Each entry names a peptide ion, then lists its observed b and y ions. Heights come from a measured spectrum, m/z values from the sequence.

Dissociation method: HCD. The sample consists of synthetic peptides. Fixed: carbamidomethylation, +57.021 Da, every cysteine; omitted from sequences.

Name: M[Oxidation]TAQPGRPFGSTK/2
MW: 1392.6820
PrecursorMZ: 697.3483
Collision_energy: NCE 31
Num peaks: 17
147.113 100 y1
248.160 45 y2
249.090 419 b2
320.127 125 b3
392.214 47 y4
448.186 83 b4
473.759 96 y9^2+
537.788 42 y10^2+
573.307 78 y11^2+
623.831 42 y12^2+
636.335 105 y6
758.361 36 b7
849.458 59 y8
946.510 999 y9
1074.569 196 y10
1145.606 195 y11
1246.654 44 y12

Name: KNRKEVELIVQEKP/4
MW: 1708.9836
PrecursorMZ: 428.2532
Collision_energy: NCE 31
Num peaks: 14
116.071 109 y1
187.108 42 y3^2+
244.166 108 y2
300.671 78 y5^2+
373.208 94 y3
378.230 73 b6^2+
442.751 223 b7^2+
499.293 999 b8^2+
501.267 147 y4
555.835 498 b9^2+
600.335 130 y5
755.452 49 b6
884.495 77 b7
997.579 89 b8

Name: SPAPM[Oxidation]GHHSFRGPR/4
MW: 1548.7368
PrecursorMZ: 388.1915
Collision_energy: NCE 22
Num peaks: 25
175.119 2 y1
185.092 100 b2
256.129 39 b3
272.172 2 y2
286.156 24 y7^3+
316.685 3 y5^2+
329.193 3 y3
331.842 6 y8^3+
347.652 4 b7^2+
350.850 5 y9^3+
353.182 2 b4
360.201 26 y6^2+
399.861 35 y10^3+
416.182 2 b8^2+
428.730 71 y7^2+
432.212 999 y11^3+
455.891 659 y12^3+
459.216 7 b13^3+
488.242 219 y13^3+
497.260 15 y8^2+
525.771 86 y9^2+
599.288 55 y10^2+
647.815 100 y11^2+
683.333 13 y12^2+
694.298 2 b7

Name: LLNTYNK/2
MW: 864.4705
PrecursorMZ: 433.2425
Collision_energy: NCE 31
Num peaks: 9
147.113 180 y1
227.175 240 b2
261.156 283 y2
341.218 22 b3
376.701 31 y6^2+
424.219 187 y3
525.267 208 y4
639.310 999 y5
752.394 380 y6

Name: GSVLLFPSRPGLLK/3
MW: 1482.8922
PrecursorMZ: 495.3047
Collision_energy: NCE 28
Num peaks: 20
145.061 71 b2
147.113 70 y1
244.129 190 b3
260.197 29 y2
357.213 90 b4
373.281 1 y3
385.748 7 y7^2+
434.274 797 y8^2+
470.297 23 b5
507.808 999 y9^2+
527.355 33 y5
564.350 804 y10^2+
617.366 3 b6
620.892 963 y11^2+
670.427 154 y12^2+
683.456 5 y6
770.488 26 y7
867.541 389 y8
1014.609 77 y9
1127.693 17 y10

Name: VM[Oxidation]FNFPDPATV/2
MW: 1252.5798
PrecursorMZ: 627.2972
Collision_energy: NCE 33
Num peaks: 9
118.086 187 y1
219.134 999 y2
247.111 573 b2
387.224 425 y4
394.180 198 b3
508.222 373 b4
599.304 185 y6
655.291 821 b5
867.371 603 b7